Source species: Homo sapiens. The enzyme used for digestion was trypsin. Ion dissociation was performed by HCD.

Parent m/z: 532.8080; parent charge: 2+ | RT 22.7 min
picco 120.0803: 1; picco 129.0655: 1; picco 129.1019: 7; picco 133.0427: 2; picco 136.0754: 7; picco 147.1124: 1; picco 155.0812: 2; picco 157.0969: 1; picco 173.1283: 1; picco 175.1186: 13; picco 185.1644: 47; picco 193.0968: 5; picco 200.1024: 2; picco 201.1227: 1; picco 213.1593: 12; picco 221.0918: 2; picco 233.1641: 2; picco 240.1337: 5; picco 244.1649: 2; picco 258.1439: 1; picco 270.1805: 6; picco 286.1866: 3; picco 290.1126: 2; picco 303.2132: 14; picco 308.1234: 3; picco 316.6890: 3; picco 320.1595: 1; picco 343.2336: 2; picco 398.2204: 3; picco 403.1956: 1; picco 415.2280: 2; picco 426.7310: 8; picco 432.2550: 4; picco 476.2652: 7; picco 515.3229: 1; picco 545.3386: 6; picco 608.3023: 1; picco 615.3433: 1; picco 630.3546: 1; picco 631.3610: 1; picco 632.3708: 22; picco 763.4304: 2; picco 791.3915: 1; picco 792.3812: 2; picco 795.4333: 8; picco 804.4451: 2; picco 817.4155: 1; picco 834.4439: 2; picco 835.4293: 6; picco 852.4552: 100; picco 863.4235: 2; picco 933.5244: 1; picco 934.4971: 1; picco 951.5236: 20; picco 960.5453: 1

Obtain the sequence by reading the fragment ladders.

Precursor neutral mass is 1063.601 Da (m/z 532.8080, charge state 2+).

y ions: C-terminus first, starting mass water plus a proton (19.018):
y1 175.1186: +156.1008 = R
y2 303.2132: +128.0946 = K
y3 432.2550: +129.0418 = E
y4 545.3386: +113.0836 = L/I
y5 632.3708: +87.0322 = S
y6 795.4333: +163.0625 = Y
y7 852.4552: +57.0219 = G
y8 951.5236: +99.0684 = V
The gap from the last y ion to the whole peptide (MH+) is 113.09, which corresponds to L/I

b series, read from the N-terminus, beginning at a proton (1.007):
b2 213.1593: +212.1520 = a gap (could be L/I + V, in either order)
b3 270.1805: +57.0212 = G

Sequence matched: IVGYSIEKR (theoretical mass 1063.603 Da). Caveat: nothing in these steps tells L from I.

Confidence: firm, 99%
Matched peaks: 175.1186 is y1, 303.2132 is y2, 432.2550 is y3, 545.3386 is y4, 632.3708 is y5, 316.6890 is y5(2+), 795.4333 is y6, 398.2204 is y6(2+), 852.4552 is y7, 426.7310 is y7(2+), 951.5236 is y8, 476.2652 is y8(2+), 213.1593 is b2, 270.1805 is b3, 286.1866 is y2-NH3, 834.4439 is y7-H2O, 835.4293 is y7-NH3, 934.4971 is y8-NH3, 615.3433 is b6-H2O, 185.1644 is a2, 129.1019 is int. VG-CO, 157.0969 is int. VG, 173.1283 is int. SI-CO, 193.0968 is int. GY-CO, 201.1227 is int. SI, 221.0918 is int. GY, 240.1337 is int. EK-H2O, 258.1439 is int. EK, 290.1126 is int. GYS-H2O, 308.1234 is int. GYS, 320.1595 is int. VGY, 136.0754 is imm. Y